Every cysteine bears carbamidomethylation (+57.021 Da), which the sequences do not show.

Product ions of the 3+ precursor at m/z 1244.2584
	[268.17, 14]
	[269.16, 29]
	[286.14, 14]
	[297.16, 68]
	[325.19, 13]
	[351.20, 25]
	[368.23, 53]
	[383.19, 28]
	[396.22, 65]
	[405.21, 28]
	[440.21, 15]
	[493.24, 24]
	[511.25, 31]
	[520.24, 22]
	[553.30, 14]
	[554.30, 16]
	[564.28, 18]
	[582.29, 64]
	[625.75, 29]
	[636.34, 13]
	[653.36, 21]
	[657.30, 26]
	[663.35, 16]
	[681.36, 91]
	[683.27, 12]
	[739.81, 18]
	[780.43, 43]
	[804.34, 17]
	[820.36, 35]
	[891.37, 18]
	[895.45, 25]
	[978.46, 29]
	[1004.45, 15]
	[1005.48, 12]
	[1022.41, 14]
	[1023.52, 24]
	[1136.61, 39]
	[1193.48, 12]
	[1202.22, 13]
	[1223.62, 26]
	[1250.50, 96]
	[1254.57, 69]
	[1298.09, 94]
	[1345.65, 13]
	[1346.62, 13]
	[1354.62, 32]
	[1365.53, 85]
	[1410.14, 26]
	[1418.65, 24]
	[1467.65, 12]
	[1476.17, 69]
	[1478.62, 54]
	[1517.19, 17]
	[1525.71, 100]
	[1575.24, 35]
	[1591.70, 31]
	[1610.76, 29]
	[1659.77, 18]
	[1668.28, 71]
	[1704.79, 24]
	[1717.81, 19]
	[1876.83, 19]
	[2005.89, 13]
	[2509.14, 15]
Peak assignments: y3 at 405.21, y4 at 520.24, y5 at 657.30, y6 at 820.36, y8 at 1022.41, y10 at 1193.48, y11 at 1250.50, y11++ at 625.75, y12 at 1365.53, y12++ at 683.27, y13 at 1478.62, y13++ at 739.81, y14 at 1591.70, y15 at 1704.79, y17 at 1876.83, y18 at 2005.89, y22++ at 1254.57, y23++ at 1298.09, y24++ at 1354.62, y25++ at 1418.65, y26++ at 1476.17, y27++ at 1525.71, y28++ at 1575.24, y29++ at 1610.76, y30++ at 1668.28, y31++ at 1717.81, b4 at 297.16, b5 at 396.22, b6 at 511.25, b7 at 582.29, b8 at 681.36, b9 at 780.43, b10 at 895.45, b11 at 1023.52, b12 at 1136.61, b13 at 1223.62, y25-NH3++ at 1410.14, y26-NH3++ at 1467.65, y27-NH3++ at 1517.19, y30-NH3++ at 1659.77, b6-H2O at 493.24, b7-H2O at 564.28, b8-H2O at 663.35, a4 at 269.16, a5 at 368.23, a7 at 554.30, a8 at 653.36, internal PAV at 268.17, internal AVD at 286.14, internal GPAV at 325.19, internal PAVD at 383.19, internal PAVDAV at 553.30
Peptide matches:
1. AGPAVDAVVDQISPYLEEGDLLIDGGNSDYHDTER (fairly confident)
Formula: C160H244N42O61
Calculated monoisotopic mass: 3729.7282 Da
Precursor mass error: +6.7 ppm
Intensity explained: 90%
Observed mass: 3729.753 Da
Stretches of unproven order: A1-A4, P14-E17, G19-D20, G26-N27, S28-D29, T33-R35

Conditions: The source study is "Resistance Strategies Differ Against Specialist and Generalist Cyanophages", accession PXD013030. Conditions of this sample: organism: Synechococcus; treatment: cyanophage infection. Protein digestion was performed with trypsin. Fragmentation by HCD; spectra measured on Q Exactive.